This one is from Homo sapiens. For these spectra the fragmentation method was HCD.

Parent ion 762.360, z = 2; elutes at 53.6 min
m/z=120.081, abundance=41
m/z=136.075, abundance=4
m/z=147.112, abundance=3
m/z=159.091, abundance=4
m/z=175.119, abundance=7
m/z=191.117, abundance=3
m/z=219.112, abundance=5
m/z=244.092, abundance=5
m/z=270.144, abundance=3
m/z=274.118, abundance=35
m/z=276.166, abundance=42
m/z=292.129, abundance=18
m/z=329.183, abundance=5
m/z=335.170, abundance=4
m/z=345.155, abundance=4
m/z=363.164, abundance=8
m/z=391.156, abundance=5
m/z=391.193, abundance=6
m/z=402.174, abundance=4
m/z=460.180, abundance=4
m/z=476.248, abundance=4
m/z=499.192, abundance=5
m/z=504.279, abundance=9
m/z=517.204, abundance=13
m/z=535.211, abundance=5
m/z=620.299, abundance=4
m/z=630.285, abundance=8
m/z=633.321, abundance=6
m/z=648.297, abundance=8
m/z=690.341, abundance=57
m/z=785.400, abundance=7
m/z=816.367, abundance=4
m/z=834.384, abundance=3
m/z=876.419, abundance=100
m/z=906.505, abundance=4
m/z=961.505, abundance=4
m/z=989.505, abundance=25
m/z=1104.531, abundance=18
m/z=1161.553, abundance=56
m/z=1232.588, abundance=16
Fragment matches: [(175.119, "y_1"), (276.166, "y_2"), (391.193, "y_3"), (504.279, "y_4"), (633.321, "y_5"), (690.341, "y_6"), (876.419, "y_7"), (989.505, "y_8"), (1104.531, "y_9"), (1161.553, "y_10"), (1232.588, "y_11"), (292.129, "b_3"), (363.164, "b_4"), (535.211, "b_6"), (648.297, "b_7"), (834.384, "b_8"), (274.118, "b_3-H2O"), (345.155, "b_4-H2O"), (402.174, "b_5-H2O"), (517.204, "b_6-H2O"), (630.285, "b_7-H2O"), (816.367, "b_8-H2O"), (335.170, "a_4"), (620.299, "a_7"), (191.117, "internal FA-CO"), (219.112, "internal FA"), (244.092, "internal AGD"), (120.081, "imm. F"), (159.091, "imm. W")]
Top hit: GSFAGDIWGEIDTR, very high
Modified residues: none | Intensity explained: 92% | Protein match: Geranylgeranyl transferase type-2 subunit beta (RABGGTB, P53611) | Protein positions: 131-144 | Organism: Homo sapiens | Precursor neutral mass: 1522.705 Da | Order not fixed by the main ion series: G1-F3